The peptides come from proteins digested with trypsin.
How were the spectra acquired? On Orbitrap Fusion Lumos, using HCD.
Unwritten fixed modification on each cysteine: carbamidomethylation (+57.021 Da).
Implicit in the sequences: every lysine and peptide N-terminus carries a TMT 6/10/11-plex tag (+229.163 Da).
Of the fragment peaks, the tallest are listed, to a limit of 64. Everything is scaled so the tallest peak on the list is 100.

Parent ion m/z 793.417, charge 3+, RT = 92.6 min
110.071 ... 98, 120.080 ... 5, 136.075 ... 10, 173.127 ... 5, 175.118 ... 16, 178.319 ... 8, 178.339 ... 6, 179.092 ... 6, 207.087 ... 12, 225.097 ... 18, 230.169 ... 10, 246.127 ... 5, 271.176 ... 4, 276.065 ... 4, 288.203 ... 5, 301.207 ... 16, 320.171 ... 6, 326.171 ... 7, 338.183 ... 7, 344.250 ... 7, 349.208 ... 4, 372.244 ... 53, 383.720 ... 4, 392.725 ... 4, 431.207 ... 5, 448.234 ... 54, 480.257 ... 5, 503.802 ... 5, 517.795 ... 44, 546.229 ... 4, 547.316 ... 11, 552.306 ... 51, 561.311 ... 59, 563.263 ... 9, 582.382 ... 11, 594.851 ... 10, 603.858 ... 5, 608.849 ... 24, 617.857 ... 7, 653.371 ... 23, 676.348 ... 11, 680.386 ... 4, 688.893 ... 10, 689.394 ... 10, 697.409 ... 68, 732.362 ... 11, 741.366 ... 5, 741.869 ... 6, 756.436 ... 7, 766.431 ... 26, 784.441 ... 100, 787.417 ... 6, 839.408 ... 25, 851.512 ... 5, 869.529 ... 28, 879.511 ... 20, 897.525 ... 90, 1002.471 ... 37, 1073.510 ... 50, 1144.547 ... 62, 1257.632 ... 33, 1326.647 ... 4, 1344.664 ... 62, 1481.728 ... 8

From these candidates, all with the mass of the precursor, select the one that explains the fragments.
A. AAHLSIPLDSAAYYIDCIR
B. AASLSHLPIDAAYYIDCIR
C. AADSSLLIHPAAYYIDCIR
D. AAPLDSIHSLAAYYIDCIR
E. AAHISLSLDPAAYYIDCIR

The answer is D, AAPLDSIHSLAAYYIDCIR. A count of matched b and y ions gives 14 for A, 15 for B, 14 for C, 24 for D and 14 for E.

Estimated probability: 99%
What each peak is:
| m/z | ion |
|---|---|
| 175.118 | y1+ +R |
| 288.203 | y2+ +I |
| 448.234 | y3+ +C |
| 563.263 | y4+ +D |
| 676.348 | y5+ +I |
| 839.408 | y6+ +Y |
| 1002.471 | y7+ +Y |
| 1073.510 | y8+ +A |
| 1144.547 | y9+ +A |
| 1257.632 | y10+ +L |
| 1344.664 | y11+ +S |
| 1481.728 | y12+ +H |
| 741.366 | y12++ |
| 301.207 | b1+ +A |
| 372.244 | b2+ +A |
| 582.382 | b4+ +PL |
| 697.409 | b5+ +D |
| 784.441 | b6+ +S |
| 897.525 | b7+ +I |
| 517.795 | b8++ +H |
| 561.311 | b9++ +S |
| 617.857 | b10++ +L |
| 653.371 | b11++ +A |
| 688.893 | b12++ +A |
| 271.176 | y2-NH3+ |
| 431.207 | y3-NH3+ |
| 546.229 | y4-NH3+ |
| 1326.647 | y11-H2O+ |
| 732.362 | y12-H2O++ |
| 766.431 | b6-H2O+ |
| 879.511 | b7-H2O+ |
| 552.306 | b9-H2O++ |
| 608.849 | b10-H2O++ |
| 344.250 | a2+ |
| 869.529 | a7+ |
| 787.417 | p-H2O+++ |
| 207.087 | internal-HS-H2O |
| 225.097 | internal-HS |
| 276.065 | internal-DC |
| 320.171 | internal-SIH-H2O |
| 326.171 | internal-PLD |
| 338.183 | internal-SIH |
| 110.071 | immonium H |
| 136.075 | immonium Y |
| 230.169 | tag ion |
| 689.394 | b12++ isotope |
| 741.869 | y12++ isotope |